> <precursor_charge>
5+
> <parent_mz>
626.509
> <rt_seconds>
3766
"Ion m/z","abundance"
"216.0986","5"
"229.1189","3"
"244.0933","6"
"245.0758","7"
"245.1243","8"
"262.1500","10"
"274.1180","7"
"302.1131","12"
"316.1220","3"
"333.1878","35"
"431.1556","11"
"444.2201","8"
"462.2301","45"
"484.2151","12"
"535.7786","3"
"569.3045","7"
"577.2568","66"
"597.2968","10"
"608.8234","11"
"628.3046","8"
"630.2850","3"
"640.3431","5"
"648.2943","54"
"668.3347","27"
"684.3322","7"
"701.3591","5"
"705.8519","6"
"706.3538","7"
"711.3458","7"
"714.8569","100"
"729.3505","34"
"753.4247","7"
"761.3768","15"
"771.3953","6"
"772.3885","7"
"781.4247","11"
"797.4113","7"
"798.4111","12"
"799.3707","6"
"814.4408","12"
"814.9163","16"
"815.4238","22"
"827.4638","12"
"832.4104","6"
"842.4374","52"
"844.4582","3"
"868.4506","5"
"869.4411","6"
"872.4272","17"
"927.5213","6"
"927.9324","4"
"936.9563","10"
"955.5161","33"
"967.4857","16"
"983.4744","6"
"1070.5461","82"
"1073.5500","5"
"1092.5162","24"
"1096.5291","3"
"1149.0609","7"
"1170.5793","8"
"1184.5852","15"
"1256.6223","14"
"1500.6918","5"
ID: (+57.02)-GELRDTILDWEDSLPDRDLALADEASR
ID confidence: low
Alternative assignments: GE(+57.02)LRDTILDWEDSLPDRDLALADEASR - very low
The site of the modification is ambiguous.
Measured neutral mass: 3127.509 Da
Fragment matches (best match):
| m/z | ion |
|---|---|
| 262.1500 | y2 |
| 333.1878 | y3 |
| 462.2301 | y4 |
| 577.2568 | y5 |
| 648.2943 | y6 |
| 761.3768 | y7 |
| 832.4104 | y8 |
| 608.8234 | y11^2 |
| 714.8569 | y13^2 |
| 771.3953 | y14^2 |
| 814.9163 | y15^2 |
| 872.4272 | y16^2 |
| 936.9563 | y17^2 |
| 244.0933 | b2 |
| 628.3046 | b5 |
| 729.3505 | b6 |
| 842.4374 | b7 |
| 955.5161 | b8 |
| 1070.5461 | b9 |
| 535.7786 | b9^2 |
| 1256.6223 | b10 |
| 1500.6918 | b12 |
| 1092.5162 | b18^2 |
| 1149.0609 | b19^2 |
| 1184.5852 | b20^2 |
| 245.1243 | y2-NH3 |
| 444.2201 | y4-H2O |
| 630.2850 | y6-H2O |
| 705.8519 | y13-H2O^2 |
| 706.3538 | y13-NH3^2 |
| 927.9324 | y17-H2O^2 |
| 711.3458 | b6-H2O |
| 684.3322 | b11-H2O^2 |
| 216.0986 | a2 |
| 701.3591 | a6 |
| 814.4408 | a7 |
| 927.5213 | a8 |
| 229.1189 | LD internal |
| 245.0758 | ED internal |
| 274.1180 | DW-CO internal |
| 302.1131 | DW internal |
| 431.1556 | DWE internal |
| 484.2151 | PDRD internal |
| 597.2968 | PDRDL internal |
| 668.3347 | PDRDLA internal |
| 815.4238 | y15^2 M+1 |

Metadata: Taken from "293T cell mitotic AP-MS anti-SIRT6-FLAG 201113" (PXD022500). Sample source (organism): Homo sapiens. Sample details: strain: HEK293T; material: cells; treatment: paclitaxel (mitotic arrest); time: mitosis; medium: DMEM with 10% fetal bovine serum; extract: anti-FLAG immunoprecipitation, in-gel digest. Protease for the digest: trypsin. Instrument = Q Exactive HF; fragmentation = HCD.